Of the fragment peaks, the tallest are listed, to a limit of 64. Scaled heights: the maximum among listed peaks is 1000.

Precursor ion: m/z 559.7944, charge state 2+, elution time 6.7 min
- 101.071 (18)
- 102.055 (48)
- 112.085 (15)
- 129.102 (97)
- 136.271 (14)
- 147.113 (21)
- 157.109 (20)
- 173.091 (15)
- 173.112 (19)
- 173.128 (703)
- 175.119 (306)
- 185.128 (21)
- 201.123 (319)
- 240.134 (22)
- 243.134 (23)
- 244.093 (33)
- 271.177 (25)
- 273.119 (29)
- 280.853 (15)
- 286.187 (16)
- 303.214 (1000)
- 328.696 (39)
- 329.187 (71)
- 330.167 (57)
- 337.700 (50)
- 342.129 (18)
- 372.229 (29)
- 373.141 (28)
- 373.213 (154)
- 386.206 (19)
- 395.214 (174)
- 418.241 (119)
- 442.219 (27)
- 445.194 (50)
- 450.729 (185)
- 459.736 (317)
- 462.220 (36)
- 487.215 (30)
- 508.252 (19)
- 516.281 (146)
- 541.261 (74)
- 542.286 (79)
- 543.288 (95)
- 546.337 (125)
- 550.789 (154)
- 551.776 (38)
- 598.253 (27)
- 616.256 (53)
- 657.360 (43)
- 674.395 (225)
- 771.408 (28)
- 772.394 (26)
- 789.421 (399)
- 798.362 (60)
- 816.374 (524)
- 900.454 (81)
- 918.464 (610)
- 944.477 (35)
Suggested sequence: SLEDQKDKR [99%]
Theoretical neutral mass: 1117.5728 Da
Error: +1.3 ppm
Observed mass: 1117.574 Da
Interpreted peaks:
101.071 immonium Q
102.055 immonium E
112.085 immonium R-NH3
157.109 y1-H2O
173.128 a2
175.119 y1
201.123 b2
243.134 int. LE
244.093 int. DQ
286.187 y2-NH3
303.214 y2
328.696 y5-H2O^2
329.187 y5-NH3^2
330.167 b3
337.700 y5^2
386.206 y6-H2O^2
395.214 y6^2
418.241 y3
445.194 b4
450.729 y7-H2O^2
459.736 y7^2
487.215 int. DQKD
516.281 y8^2
546.337 y4
550.789 parent-H2O^2
674.395 y5
771.408 y6-H2O
772.394 y6-NH3
789.421 y6
798.362 b7-H2O
816.374 b7
900.454 y7-H2O
918.464 y7
944.477 b8

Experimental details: Organism(s): Akkermansia muciniphila ATCC BAA-835. The sample: strain: MucT (ATCC BAA-835); material: cells; medium: basal medium; treatment: vehicle control; time: 21 h. The sample was digested using trypsin. Run on Orbitrap Exploris 480, fragmented with HCD.